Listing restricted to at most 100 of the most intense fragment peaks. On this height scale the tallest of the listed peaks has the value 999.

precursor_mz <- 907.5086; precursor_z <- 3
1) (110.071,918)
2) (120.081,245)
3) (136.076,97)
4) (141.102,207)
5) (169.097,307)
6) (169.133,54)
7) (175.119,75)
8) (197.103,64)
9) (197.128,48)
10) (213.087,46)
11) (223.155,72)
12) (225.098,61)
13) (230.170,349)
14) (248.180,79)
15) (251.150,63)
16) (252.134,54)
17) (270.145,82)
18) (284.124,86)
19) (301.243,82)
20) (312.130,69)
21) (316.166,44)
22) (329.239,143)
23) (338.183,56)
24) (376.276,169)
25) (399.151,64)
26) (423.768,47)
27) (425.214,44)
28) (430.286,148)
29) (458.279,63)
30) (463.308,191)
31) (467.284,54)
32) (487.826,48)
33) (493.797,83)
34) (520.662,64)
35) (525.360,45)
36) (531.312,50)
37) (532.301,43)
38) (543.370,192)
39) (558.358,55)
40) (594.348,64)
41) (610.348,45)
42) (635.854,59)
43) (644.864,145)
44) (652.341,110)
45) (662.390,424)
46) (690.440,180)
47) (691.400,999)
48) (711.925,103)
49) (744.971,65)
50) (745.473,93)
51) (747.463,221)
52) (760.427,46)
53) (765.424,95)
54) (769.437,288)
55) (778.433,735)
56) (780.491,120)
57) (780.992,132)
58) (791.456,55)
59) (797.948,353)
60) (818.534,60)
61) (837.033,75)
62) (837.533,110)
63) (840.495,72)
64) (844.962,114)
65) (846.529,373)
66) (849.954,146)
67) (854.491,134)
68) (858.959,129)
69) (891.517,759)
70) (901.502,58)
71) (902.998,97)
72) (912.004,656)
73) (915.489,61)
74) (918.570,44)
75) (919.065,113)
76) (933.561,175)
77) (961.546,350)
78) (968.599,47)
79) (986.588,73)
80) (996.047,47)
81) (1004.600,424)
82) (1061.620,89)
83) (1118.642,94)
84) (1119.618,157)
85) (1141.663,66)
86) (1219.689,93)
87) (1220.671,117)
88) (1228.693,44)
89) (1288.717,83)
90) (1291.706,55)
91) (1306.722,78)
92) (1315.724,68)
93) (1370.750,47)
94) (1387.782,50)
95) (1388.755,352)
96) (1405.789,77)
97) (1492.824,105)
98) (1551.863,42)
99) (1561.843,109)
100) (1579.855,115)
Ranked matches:
1) [TMT6plex]-VTIFGVSAGGTSVSSHILSPMSK[TMT6plex], 99%
Calculated mass: 2719.4984 Da
Precursor mass error: +2.0 ppm
Matched intensity: 57%
From protein: Pyrethroid hydrolase Ces2a (Ces2a, Q8QZR3)
Protein positions: 221-243
Taxon: Mus musculus
Measured neutral mass: 2719.504 Da
Order not shown by the fragments: none
What each peak is: [(110.071, "immonium H"), (120.081, "immonium F"), (197.103, "internal SH-CO"), (223.155, "y2-H2O++"), (225.098, "internal SH"), (230.170, "whole tag"), (251.150, "internal HI"), (301.243, "a1+"), (312.130, "internal SSH"), (329.239, "b1+"), (338.183, "internal SHI"), (376.276, "y1+"), (425.214, "internal SSHI"), (430.286, "b2+"), (463.308, "y2+"), (493.797, "y7-H2O++"), (525.360, "b3-H2O+"), (543.370, "b3+"), (594.348, "y3+"), (690.440, "b4+"), (691.400, "y4+"), (747.463, "b5+"), (760.427, "y5-H2O+"), (778.433, "y5+"), (818.534, "a6+"), (846.529, "b6+"), (849.954, "b16-H2O++"), (858.959, "b16++"), (891.517, "y6+"), (901.502, "prec-H2O+++"), (933.561, "b7+"), (986.588, "b8-H2O+"), (1004.600, "b8+"), (1061.620, "b9+"), (1118.642, "b10+"), (1141.663, "y8+"), (1219.689, "b11+"), (1228.693, "y9+"), (1288.717, "b12-H2O+"), (1306.722, "b12+"), (1315.724, "y10+"), (1387.782, "b13-H2O+"), (1405.789, "b13+"), (1492.824, "b14+"), (1551.863, "a15+"), (1561.843, "b15-H2O+"), (1579.855, "b15+")]

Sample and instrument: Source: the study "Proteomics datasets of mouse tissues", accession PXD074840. Taxon: Mus musculus. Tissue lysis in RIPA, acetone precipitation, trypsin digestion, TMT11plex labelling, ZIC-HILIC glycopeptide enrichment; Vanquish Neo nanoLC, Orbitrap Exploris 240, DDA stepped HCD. Enzyme: trypsin. Spectra were acquired by HCD fragmentation; the instrument was Orbitrap Exploris 240.